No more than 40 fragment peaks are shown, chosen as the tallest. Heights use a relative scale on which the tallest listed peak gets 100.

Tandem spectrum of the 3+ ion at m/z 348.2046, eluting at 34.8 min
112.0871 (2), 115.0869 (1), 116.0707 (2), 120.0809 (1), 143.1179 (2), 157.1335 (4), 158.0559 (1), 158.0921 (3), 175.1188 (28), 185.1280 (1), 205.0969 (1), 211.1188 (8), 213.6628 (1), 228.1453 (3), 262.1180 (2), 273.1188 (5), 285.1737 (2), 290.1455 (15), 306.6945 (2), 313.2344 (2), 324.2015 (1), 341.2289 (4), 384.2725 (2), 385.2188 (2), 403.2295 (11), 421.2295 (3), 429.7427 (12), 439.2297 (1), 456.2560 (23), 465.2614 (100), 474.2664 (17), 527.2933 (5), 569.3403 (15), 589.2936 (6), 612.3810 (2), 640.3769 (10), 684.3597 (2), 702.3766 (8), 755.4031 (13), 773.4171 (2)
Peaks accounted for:
y1+ +R	175.1188
y2+ +D	290.1455
y3+ +L	403.2295
y4+ +A	474.2664
y5+ +D	589.2936
y6+ +L	702.3766
y7++ +R	429.7427
y8++ +A	465.2614
b2+ +LA	185.1280
b3+ +R	341.2289
b5+ +LD	569.3403
b5++	285.1737
b6+ +A	640.3769
y1-NH3+	158.0921
y2-NH3+	273.1188
y3-H2O+	385.2188
y4-H2O+	456.2560
y7-NH3++	421.2295
b3-NH3+	324.2015
a2+	157.1335
a3+	313.2344
a6+	612.3810
int AR	228.1453
imm. R-NH3	112.0871
Best candidate: LARLDALDR
P(correct): 99%
Mods: none
Chemical formula: C44H79N15O14
Share of listed intensity explained: 86%
Source protein: Nucleoside diphosphate-linked moiety X motif 6 (NUDT6, P53370)
Stretches of unproven order: none

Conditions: The sample was taken from Homo sapiens. Enzymatic digestion was performed using trypsin. Tandem mass spectra were obtained by HCD.